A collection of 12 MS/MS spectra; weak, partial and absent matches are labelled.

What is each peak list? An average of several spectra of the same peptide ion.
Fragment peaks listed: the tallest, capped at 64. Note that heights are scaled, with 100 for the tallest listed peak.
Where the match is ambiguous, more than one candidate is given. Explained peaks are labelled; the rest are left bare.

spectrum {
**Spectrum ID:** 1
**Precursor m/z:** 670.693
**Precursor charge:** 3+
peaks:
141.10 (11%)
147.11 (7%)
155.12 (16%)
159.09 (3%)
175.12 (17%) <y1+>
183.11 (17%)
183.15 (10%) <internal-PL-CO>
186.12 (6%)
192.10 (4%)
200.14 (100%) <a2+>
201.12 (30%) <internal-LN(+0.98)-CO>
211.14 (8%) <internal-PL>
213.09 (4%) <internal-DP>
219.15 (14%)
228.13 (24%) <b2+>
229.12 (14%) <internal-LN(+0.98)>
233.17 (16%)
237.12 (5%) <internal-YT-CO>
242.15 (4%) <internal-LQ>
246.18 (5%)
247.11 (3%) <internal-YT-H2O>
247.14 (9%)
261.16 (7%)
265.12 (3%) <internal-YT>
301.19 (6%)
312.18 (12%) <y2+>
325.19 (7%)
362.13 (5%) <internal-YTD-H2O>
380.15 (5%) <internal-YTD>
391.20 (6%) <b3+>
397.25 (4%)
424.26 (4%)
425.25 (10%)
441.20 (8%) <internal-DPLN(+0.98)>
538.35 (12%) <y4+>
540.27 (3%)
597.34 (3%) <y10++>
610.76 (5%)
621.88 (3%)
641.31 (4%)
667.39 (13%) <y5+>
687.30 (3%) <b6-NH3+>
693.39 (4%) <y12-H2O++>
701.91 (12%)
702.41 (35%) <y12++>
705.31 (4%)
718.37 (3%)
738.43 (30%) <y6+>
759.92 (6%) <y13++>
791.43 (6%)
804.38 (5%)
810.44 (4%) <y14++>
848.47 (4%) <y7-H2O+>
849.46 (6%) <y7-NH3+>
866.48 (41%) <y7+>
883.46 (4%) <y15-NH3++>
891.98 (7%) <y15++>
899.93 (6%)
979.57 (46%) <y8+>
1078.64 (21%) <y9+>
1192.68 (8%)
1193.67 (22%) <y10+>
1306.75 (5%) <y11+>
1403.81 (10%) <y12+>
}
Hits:
1. NIYTDPLN(+0.98)VLQAELLHR - confident, 99%
Calculated monoisotopic mass: 2009.0582 Da | Matched intensity: 72%

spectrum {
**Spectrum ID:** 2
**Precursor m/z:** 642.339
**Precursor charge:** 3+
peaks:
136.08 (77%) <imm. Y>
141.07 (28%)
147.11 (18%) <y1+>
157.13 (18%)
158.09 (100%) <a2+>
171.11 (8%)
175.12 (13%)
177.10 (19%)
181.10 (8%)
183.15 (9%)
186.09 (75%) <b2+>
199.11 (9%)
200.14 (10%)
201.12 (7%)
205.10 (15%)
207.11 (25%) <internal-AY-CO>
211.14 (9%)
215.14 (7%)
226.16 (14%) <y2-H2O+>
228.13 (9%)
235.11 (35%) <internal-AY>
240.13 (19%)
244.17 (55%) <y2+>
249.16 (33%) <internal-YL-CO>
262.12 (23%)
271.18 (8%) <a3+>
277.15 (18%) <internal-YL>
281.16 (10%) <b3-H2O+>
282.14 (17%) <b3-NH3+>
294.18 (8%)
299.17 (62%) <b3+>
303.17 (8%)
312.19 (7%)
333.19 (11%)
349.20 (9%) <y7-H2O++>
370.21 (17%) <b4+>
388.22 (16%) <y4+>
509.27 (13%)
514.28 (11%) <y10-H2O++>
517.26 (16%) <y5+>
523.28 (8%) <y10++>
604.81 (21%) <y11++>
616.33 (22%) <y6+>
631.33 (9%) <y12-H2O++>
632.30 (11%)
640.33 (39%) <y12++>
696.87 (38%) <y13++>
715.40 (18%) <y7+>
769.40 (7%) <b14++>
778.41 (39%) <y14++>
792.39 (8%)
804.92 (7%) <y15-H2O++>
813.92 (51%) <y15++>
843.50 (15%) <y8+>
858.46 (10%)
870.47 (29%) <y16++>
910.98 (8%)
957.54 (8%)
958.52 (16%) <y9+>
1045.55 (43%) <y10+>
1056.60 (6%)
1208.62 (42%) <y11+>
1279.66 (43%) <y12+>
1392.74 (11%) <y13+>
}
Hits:
1. NALAYLAYSDKVVEGSPK - confident, 99%
Calculated monoisotopic mass: 1923.9942 Da | Matched intensity: 78%

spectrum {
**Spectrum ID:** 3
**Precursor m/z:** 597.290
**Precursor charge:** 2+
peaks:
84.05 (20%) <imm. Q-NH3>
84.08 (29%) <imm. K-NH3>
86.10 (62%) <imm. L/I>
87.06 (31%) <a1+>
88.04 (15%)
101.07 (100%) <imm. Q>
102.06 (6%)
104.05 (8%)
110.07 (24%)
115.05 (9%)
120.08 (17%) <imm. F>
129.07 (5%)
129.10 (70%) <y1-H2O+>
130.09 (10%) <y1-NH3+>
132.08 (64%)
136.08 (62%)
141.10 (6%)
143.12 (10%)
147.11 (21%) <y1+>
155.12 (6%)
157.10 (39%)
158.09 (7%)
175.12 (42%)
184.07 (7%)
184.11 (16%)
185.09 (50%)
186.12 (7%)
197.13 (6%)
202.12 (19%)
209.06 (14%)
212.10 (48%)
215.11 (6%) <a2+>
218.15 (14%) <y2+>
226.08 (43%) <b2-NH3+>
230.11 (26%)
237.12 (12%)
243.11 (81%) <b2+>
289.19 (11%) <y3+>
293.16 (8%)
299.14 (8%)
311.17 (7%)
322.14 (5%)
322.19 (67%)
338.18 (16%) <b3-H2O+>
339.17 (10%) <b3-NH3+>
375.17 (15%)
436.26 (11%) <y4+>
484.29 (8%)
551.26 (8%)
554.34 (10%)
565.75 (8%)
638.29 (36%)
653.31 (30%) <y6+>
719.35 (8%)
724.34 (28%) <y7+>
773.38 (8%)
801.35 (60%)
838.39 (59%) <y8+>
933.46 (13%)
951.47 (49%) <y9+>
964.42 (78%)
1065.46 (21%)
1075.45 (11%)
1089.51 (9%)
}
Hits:
1. NQLNAGC(+57.02)FAAK - confident, 99%
Calculated monoisotopic mass: 1192.5659 Da | Matched intensity: 45%

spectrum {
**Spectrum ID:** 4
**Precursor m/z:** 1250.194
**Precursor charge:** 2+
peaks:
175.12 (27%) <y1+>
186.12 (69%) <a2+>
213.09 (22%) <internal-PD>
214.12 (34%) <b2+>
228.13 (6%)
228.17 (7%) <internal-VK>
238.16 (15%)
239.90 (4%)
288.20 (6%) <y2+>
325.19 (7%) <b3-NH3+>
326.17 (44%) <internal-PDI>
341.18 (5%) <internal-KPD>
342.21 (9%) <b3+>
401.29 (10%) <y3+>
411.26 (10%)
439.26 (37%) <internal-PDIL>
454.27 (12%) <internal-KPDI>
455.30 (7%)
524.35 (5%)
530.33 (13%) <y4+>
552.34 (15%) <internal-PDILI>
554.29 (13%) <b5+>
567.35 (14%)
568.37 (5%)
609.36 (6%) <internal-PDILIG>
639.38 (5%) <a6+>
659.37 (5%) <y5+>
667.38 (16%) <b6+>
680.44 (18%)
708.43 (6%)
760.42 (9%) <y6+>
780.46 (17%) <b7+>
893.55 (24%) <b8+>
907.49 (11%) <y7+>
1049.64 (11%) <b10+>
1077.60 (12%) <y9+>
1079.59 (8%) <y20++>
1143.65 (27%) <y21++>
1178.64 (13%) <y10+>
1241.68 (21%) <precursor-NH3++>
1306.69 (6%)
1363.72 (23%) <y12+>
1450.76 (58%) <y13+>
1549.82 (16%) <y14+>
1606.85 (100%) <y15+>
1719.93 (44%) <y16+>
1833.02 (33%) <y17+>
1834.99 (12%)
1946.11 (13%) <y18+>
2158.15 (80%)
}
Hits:
1. NVKPDILIGVSGQTGLFTEEIIR - confident, 99%
Calculated monoisotopic mass: 2498.3744 Da | Matched intensity: 81%

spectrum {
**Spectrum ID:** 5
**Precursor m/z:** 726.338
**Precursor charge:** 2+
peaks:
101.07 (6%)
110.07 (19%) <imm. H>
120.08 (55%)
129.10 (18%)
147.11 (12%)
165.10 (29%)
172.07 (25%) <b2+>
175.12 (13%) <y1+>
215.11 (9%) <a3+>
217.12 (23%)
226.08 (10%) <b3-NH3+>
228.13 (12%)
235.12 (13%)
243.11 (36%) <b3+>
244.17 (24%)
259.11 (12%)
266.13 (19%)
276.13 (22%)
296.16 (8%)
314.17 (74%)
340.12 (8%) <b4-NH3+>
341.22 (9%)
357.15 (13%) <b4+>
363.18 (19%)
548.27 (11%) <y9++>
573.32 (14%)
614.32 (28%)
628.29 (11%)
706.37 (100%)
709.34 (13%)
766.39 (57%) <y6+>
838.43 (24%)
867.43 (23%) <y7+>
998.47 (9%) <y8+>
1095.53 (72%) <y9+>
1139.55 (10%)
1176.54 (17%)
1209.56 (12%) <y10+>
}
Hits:
1. NGANPMTPEEVHR - confident, 99%
Calculated monoisotopic mass: 1450.6623 Da | Matched intensity: 36%

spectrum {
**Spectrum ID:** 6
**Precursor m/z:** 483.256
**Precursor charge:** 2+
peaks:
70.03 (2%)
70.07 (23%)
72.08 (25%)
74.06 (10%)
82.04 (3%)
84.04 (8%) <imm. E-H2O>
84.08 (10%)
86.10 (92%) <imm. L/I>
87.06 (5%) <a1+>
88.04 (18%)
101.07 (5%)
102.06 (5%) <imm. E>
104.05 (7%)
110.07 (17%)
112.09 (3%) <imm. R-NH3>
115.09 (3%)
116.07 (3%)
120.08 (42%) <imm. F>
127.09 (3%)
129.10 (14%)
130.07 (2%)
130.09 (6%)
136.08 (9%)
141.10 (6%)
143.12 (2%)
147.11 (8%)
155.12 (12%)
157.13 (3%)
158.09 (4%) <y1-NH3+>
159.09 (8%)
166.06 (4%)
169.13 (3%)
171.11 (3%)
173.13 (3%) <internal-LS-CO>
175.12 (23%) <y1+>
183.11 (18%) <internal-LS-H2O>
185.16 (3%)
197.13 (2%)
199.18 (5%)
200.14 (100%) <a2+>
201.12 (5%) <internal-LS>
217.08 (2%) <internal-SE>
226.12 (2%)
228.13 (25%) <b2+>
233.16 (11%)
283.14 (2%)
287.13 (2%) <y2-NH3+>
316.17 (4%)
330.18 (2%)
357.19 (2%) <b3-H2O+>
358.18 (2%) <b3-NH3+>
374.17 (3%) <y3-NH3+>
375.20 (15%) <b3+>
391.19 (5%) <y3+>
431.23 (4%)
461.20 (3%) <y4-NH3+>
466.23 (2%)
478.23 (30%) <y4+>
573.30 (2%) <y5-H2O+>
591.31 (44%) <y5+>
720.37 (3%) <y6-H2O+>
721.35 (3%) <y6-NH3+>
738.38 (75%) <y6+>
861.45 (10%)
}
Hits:
1. NLFLSSER - confident, 99%
Calculated monoisotopic mass: 964.4978 Da | Matched intensity: 67%

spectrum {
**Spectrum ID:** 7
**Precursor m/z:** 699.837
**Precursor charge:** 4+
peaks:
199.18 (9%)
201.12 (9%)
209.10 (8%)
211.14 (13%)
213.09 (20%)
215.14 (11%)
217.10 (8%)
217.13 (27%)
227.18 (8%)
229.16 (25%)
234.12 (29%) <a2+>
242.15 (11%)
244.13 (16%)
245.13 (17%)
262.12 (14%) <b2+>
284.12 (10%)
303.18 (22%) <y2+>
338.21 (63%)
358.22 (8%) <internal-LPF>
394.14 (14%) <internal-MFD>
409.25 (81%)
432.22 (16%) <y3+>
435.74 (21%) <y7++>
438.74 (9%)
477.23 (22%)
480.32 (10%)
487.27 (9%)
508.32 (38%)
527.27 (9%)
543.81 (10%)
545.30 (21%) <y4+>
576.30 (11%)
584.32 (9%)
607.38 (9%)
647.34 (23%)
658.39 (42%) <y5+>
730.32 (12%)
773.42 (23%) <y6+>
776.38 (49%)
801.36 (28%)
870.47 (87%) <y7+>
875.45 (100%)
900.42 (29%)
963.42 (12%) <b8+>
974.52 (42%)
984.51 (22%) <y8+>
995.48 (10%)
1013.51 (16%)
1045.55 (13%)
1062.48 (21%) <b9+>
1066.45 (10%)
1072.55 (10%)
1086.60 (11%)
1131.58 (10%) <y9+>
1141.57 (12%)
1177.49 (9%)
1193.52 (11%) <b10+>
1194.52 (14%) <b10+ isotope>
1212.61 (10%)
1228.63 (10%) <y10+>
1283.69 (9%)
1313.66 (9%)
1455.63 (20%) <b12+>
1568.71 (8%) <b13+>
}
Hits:
1. NFQFASHMVMFDLPFNPDLLEQR - confident, 99%
Calculated monoisotopic mass: 2795.3200 Da | Matched intensity: 33%

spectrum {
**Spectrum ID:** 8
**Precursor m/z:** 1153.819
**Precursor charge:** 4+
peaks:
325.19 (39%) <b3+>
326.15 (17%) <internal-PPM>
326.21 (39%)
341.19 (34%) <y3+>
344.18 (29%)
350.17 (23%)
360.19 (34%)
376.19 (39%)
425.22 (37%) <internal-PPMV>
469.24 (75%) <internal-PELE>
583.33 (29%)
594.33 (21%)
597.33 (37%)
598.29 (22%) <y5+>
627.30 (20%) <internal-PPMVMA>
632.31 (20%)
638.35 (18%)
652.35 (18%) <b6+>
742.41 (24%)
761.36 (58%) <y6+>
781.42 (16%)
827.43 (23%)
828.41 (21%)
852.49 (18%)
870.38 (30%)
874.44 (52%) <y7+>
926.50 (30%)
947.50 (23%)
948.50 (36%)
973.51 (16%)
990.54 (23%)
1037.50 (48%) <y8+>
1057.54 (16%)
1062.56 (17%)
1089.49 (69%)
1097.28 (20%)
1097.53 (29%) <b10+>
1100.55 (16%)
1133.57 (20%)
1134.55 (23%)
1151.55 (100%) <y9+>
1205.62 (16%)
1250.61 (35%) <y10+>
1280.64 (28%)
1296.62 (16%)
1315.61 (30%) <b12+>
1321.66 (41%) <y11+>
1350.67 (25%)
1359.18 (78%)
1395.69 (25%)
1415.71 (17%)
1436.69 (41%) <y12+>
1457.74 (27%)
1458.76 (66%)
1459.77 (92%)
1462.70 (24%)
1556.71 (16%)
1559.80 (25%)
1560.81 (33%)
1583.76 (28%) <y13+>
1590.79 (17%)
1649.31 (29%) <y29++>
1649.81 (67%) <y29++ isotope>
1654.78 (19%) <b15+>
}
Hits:
1. NLPPMVMANEFAPELELPTVHIDNLTAAFDAVNYLYEQGHK - fairly confident, 90%
Calculated monoisotopic mass: 4611.2454 Da | Matched intensity: 40%

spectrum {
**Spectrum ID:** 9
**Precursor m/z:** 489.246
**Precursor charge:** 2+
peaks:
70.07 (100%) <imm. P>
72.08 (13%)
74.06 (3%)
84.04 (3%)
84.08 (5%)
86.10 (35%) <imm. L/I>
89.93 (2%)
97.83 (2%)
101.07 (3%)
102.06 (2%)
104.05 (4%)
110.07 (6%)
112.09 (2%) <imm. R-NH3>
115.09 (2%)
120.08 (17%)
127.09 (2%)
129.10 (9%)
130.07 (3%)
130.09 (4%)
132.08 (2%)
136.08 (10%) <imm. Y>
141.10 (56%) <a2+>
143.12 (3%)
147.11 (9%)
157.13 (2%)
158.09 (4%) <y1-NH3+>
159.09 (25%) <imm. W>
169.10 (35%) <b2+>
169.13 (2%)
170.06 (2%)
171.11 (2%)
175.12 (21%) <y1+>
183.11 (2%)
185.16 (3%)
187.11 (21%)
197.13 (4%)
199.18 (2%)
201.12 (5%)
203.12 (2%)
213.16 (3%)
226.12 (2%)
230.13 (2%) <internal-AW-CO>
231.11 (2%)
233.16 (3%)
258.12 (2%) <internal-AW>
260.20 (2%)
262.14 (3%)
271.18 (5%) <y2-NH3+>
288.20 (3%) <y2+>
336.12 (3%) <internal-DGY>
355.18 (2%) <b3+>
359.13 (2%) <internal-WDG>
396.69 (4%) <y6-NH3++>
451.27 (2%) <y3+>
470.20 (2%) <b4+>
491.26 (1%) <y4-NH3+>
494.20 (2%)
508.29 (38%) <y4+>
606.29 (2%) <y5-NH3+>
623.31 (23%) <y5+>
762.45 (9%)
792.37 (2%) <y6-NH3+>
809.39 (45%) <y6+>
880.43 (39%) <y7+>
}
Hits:
1. PAWDGYLR - confident, 99%
Calculated monoisotopic mass: 976.4767 Da | Matched intensity: 74%

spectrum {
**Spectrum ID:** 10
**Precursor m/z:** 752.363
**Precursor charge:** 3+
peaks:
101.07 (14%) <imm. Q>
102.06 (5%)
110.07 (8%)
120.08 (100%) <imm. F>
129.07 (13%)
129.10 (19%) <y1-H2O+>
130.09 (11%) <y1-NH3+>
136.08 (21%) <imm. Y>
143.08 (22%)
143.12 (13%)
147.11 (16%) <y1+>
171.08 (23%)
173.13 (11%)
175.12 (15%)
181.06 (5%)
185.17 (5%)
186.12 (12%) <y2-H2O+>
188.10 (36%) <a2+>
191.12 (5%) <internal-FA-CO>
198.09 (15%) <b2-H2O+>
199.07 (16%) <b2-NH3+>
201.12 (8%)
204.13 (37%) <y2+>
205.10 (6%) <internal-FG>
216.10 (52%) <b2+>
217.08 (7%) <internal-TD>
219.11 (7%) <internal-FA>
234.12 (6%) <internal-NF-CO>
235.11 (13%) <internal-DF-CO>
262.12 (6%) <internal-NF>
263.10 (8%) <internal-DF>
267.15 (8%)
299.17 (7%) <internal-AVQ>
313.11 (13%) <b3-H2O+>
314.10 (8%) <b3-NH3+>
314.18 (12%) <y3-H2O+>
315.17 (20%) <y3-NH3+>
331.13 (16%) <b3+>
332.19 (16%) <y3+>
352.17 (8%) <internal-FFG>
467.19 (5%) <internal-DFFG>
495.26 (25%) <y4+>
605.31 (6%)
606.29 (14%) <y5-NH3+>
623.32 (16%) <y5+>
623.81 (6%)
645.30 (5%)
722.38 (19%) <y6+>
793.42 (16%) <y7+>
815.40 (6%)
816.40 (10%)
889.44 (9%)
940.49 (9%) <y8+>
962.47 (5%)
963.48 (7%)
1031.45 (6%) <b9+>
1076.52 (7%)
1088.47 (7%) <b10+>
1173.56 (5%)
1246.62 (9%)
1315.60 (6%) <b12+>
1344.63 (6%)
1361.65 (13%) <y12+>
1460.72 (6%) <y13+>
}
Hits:
1. NTDFFGLVDGLNFAVQYQGK with a sodium ion in place of a proton (+21.982 Da) (unlocalised) - confident, 99%

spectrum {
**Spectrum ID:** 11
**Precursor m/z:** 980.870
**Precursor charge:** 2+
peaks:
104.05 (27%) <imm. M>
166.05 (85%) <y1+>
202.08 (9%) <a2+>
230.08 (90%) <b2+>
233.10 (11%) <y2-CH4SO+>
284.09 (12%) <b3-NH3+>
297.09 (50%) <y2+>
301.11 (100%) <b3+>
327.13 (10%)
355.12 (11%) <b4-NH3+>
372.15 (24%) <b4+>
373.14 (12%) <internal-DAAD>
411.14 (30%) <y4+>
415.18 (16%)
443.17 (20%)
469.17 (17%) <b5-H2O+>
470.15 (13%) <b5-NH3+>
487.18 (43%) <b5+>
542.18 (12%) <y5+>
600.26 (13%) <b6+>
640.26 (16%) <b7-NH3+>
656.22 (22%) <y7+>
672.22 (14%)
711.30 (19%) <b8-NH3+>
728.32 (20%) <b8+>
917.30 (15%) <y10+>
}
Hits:
1. NDAADLGAAGGMGGM(+15.99)GGMGGMM(+15.99) - leaning, 70%
2. NDAADLGAAGGMGGMGGM(+15.99)GGMM(+15.99) - doubtful, 20%
3. NDAADLGAAGGM(+15.99)GGMGGMGGMM(+15.99) - doubtful, 5%
The doubt is over which residue is modified.

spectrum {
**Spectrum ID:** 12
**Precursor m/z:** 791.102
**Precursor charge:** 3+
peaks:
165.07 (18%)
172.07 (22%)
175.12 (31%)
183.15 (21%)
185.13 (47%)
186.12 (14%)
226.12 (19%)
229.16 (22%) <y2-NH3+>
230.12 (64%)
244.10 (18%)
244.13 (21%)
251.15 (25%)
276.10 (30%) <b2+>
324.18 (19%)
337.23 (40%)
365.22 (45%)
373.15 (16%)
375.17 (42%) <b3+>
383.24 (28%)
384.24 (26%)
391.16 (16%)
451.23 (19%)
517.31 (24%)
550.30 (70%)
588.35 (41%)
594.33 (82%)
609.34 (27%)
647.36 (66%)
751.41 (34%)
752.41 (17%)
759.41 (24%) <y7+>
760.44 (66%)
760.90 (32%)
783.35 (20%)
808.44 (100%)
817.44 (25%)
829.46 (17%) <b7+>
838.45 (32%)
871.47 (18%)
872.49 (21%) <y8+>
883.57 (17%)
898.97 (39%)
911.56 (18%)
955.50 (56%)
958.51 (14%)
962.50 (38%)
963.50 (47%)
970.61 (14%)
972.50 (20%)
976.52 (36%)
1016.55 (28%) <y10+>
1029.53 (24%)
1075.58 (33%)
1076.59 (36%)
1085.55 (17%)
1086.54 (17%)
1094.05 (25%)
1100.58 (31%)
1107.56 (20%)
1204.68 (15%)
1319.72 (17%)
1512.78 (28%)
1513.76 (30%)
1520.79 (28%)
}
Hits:
1. M(+15.99)QVILLDKVAN(+0.98)LGSLGDQVNVK - fairly confident, 90%
Calculated monoisotopic mass: 2370.2828 Da | Matched intensity: 9%

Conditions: The sample was taken from Escherichia coli. Frag. method: HCD.